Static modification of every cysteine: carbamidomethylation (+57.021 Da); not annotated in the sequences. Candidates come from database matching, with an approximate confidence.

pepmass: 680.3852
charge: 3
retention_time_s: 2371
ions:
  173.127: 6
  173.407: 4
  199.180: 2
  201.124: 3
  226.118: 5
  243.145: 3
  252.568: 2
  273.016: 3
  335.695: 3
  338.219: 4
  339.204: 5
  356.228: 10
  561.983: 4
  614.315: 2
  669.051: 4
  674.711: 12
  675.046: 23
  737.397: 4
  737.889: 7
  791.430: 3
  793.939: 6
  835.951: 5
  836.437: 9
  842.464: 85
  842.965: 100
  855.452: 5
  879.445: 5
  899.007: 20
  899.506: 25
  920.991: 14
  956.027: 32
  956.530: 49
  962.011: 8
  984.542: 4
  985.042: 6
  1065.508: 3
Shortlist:
#1 KNLPIGAIVEEVANRYPR, 0.90
Formula: C91H151N27O26 | Explained intensity: 79% | Backbone bonds with an ion: 5 of 17 | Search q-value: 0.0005 | Organism: Ferrimicrobium acidiphilum | Measured neutral mass: 2038.134 Da
Assignments: 226.118 -> b2-NH3, 243.145 -> b2, 338.219 -> b3-H2O, 339.204 -> b3-NH3, 356.228 -> b3, 674.711 -> precursor-NH3^3+, 675.046 -> precursor-NH3^3+ iso1, 737.397 -> y13^2+, 793.939 -> y14^2+, 842.464 -> y15^2+, 842.965 -> y15^2+ iso1, 899.007 -> y16^2+, 899.506 -> y16^2+ iso1, 956.027 -> y17^2+, 956.530 -> y17^2+ iso1

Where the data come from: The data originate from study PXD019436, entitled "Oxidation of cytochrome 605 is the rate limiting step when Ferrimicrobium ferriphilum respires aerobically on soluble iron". Derived from Ferrimicrobium acidiphilum DSM 19497. Recorded for this sample: strain: DSM 19497; material: cells. The enzyme used for digestion was trypsin. Instrument: Orbitrap Fusion (fragmentation by HCD).